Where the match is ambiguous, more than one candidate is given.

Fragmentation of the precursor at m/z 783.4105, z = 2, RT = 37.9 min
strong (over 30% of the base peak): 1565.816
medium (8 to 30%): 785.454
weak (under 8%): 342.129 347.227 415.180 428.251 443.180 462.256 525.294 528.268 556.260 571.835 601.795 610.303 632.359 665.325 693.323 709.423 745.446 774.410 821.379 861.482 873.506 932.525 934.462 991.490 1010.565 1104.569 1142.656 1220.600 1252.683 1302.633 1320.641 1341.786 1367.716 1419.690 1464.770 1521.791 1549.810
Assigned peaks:
precursor 1565.816
y13 1464.770
y9 1010.565
y6 632.359
b5 556.260
b4 443.180
y12 1367.716
b7 821.379
y7 745.446
b12 1320.641
precursor-H2O²⁺ 774.410
y8 873.506
y3 347.227
b12-H2O 1302.633
a6 665.325
a5 528.268
y11 1252.683
b6 693.323
b9 991.490
b11²⁺ 610.303
int PDE 342.129
b8 934.462
y8-H2O²⁺ 428.251
b10 1104.569
y4 462.256
b11-NH3²⁺ 601.795
a4 415.180
Candidate peptides: {"TPDEIHQLGLDTVK": "99%"}
Molecular formula: C68H112N18O24 | Calculated mass: 1564.8097 Da | Precursor mass error: -2.1 ppm | Source protein: Conserved hypothetical cytosolic protein (CCNA_01139, A0A0H3C6K4) | Location: 298-311 | Observed mass: 1564.806 Da | Residues the ladder does not order: V13-K14

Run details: Sample: Caulobacter vibrioides NA1000. Experimental condition: strain: NA1000; material: whole cells. Digest: trypsin. Acquisition was done on timsTOF Pro.